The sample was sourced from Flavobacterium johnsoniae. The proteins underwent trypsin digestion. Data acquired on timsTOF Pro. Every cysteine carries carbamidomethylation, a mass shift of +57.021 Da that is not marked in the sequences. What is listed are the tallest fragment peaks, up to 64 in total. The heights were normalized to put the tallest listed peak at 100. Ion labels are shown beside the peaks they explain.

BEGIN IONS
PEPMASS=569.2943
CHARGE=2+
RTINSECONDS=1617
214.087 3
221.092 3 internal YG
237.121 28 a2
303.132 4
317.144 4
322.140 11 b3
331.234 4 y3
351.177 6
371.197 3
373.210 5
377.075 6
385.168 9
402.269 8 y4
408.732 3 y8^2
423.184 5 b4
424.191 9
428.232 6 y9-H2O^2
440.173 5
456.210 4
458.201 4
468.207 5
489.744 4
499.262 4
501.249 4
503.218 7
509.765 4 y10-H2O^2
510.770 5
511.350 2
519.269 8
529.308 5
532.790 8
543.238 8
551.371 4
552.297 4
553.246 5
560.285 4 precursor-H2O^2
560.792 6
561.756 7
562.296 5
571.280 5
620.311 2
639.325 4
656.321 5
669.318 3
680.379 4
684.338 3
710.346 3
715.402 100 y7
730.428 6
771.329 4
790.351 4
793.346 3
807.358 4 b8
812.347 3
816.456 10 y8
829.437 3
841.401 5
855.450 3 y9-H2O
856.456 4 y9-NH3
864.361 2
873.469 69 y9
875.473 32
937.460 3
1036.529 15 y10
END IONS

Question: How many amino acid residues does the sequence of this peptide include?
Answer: The peptide is 11 residues long.

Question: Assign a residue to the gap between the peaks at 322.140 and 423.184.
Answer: That is a gap of 101.044, so it matches threonine (T) (residue mass 101.048).

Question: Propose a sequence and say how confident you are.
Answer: TYGTPTDAIAK, 99%

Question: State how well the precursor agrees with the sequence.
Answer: Compared with the calculated m/z (569.2930), the error amounts to +2.4 ppm.

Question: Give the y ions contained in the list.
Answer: y3, y4, y7, y8, y9 and y10.

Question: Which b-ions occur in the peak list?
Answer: b3, b4 and b8.

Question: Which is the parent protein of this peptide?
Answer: UDP-N-acetylmuramate--L-alanine ligase (murC, A5FIY4), residues 287 to 297.